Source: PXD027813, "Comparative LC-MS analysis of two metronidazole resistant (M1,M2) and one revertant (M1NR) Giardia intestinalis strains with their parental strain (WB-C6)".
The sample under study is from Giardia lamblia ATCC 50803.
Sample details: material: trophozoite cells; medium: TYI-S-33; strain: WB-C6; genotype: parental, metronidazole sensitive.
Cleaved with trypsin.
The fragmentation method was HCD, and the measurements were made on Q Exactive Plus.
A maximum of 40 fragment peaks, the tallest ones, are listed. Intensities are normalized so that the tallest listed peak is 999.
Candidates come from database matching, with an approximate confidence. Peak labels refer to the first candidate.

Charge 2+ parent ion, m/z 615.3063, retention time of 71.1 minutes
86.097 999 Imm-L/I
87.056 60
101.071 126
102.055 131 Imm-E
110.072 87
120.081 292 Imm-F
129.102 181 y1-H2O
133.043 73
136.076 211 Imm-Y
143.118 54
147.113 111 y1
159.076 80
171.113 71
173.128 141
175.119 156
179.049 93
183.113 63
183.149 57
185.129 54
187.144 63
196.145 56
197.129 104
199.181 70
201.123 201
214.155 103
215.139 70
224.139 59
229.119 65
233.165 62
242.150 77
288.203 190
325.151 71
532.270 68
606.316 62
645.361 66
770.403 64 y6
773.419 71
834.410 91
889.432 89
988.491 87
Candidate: DGTSVAFYELK
How sure: toss-up, 60%
Close rivals: something unlisted, toss-up, 40%
Measured neutral mass: 1228.598 Da